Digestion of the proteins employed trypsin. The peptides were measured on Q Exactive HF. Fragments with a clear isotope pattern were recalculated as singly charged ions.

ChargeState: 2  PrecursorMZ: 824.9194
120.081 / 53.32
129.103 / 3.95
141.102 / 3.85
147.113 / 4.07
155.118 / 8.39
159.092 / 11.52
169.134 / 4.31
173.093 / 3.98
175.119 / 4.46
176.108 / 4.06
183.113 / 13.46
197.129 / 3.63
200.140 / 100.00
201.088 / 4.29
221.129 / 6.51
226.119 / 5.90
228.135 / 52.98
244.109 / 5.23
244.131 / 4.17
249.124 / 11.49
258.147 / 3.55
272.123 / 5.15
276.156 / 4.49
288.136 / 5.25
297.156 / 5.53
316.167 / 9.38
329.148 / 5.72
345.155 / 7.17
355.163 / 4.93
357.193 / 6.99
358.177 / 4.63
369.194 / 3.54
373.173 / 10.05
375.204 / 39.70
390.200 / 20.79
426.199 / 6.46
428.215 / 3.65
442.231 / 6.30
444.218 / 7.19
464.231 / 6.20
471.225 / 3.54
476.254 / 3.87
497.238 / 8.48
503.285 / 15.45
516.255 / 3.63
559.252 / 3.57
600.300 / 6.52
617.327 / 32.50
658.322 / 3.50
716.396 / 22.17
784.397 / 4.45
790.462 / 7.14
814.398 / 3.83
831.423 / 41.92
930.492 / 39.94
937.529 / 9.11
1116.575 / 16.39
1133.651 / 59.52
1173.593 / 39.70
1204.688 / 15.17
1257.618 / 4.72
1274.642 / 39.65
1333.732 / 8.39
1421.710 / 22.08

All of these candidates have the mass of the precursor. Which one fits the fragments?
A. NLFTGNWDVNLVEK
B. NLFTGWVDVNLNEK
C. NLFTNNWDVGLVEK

Best fit: B
Matches among the b and y ions: 9 for A, 15 for B and 8 for C.

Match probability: 0.99
Assignments: 120.08 (immonium F); 129.10 (y1-H2O); 147.11 (y1); 159.09 (immonium W); 200.14 (a2); 221.13 (internal FT-CO); 228.14 (b2); 244.11 (internal GW); 249.12 (internal FT); 258.15 (y2-H2O); 276.16 (y2); 329.15 (internal DVN); 345.16 (internal TGW); 357.19 (b3-H2O); 358.18 (b3-NH3); 373.17 (y3-NH3); 375.20 (b3); 390.20 (y3); 428.22 (internal VDVN); 442.23 (internal DVNL); 471.23 (internal NLNE); 476.25 (b4); 503.29 (y4); 600.30 (y5-NH3); 617.33 (y5); 716.40 (y6); 814.40 (y7-NH3); 831.42 (y7); 930.49 (y8); 1116.58 (y9); 1173.59 (y10); 1257.62 (y11-NH3); 1274.64 (y11); 1421.71 (y12)